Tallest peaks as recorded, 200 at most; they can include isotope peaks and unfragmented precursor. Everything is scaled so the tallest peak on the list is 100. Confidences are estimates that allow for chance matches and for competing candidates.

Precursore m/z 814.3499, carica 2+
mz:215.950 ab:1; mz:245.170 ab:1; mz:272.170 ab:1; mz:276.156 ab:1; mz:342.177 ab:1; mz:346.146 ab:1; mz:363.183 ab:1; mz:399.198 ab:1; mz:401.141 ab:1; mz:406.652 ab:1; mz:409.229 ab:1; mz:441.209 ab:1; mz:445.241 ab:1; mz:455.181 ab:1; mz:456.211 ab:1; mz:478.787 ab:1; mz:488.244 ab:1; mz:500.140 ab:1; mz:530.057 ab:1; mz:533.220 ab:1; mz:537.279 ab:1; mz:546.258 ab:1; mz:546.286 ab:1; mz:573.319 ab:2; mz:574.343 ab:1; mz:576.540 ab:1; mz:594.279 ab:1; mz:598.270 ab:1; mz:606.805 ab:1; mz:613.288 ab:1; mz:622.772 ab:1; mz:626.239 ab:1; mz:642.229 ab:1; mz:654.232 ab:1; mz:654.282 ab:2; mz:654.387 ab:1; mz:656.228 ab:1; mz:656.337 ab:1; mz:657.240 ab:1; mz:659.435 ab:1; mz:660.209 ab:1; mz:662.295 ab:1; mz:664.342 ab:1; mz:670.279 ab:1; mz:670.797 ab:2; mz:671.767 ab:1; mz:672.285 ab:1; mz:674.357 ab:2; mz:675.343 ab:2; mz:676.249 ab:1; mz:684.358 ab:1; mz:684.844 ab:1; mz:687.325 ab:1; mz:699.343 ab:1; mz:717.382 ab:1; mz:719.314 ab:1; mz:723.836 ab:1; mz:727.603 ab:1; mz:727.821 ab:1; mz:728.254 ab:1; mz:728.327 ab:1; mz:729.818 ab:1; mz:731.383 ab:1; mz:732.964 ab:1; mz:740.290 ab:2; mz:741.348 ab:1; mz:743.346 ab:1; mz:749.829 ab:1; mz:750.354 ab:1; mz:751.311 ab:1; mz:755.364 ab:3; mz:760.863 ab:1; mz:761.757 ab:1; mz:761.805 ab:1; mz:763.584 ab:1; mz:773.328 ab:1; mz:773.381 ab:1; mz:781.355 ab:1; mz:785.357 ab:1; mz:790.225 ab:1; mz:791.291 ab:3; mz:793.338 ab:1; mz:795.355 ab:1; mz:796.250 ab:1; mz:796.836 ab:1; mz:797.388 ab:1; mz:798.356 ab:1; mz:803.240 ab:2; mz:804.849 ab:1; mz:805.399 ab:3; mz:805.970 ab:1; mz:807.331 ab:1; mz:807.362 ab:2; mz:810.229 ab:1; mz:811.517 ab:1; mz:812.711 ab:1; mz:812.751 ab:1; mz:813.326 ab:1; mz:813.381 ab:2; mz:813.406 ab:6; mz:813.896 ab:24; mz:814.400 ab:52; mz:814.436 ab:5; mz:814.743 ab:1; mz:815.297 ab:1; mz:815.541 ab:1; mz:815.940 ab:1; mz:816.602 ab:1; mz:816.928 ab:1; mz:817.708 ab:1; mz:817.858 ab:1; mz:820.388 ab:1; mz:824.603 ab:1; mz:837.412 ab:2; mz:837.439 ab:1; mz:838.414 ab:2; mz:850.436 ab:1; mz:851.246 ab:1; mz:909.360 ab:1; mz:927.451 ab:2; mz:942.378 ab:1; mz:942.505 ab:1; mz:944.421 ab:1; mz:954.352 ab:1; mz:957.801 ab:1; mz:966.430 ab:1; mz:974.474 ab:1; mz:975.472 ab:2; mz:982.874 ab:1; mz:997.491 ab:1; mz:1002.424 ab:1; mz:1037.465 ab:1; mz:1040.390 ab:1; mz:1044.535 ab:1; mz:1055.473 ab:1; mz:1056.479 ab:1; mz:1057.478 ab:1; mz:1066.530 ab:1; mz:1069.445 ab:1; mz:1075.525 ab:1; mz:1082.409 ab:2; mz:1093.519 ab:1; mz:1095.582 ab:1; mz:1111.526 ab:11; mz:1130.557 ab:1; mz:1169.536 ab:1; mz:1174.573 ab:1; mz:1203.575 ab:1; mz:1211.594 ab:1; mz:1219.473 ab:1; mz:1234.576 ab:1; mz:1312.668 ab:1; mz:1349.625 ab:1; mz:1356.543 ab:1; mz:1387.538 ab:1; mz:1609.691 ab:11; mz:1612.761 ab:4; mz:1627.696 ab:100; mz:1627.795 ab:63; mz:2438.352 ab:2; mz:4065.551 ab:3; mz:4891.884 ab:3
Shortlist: {"[Acetyl]-MNNDHHYQHHPR": "90%"}
Molecular formula: C68H94N26O20S | Explained intensity: 33% | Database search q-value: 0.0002 | Precursor neutral mass: 1626.685 Da | Order taken from the database: N3-D4, P11-R12
Peaks accounted for: precursor at 1627.696, y8 at 1111.526, b6 at 791.291, y6 at 837.412, y5 at 674.357, y6+i at 838.414, y10^2 at 670.797, b8 at 1082.409, y3 at 409.229, y11-NH3^2 at 719.314, y11^2 at 727.821, y11^2+i at 728.327, y4 at 546.286, b5 at 654.232, y10-NH3^2 at 662.295, b10 at 1356.543, b4-NH3 at 500.140, y6-NH3 at 820.388, b7 at 954.352, b9 at 1219.473, y2 at 272.170, y7 at 974.474

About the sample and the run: Organism: Adineta vaga. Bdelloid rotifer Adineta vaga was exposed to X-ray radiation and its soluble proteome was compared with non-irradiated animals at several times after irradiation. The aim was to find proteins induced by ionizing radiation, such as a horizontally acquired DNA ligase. Experimental condition: material: whole animal soluble protein extract. Proteins were digested with trypsin. The instrument in this experiment was timsTOF Pro.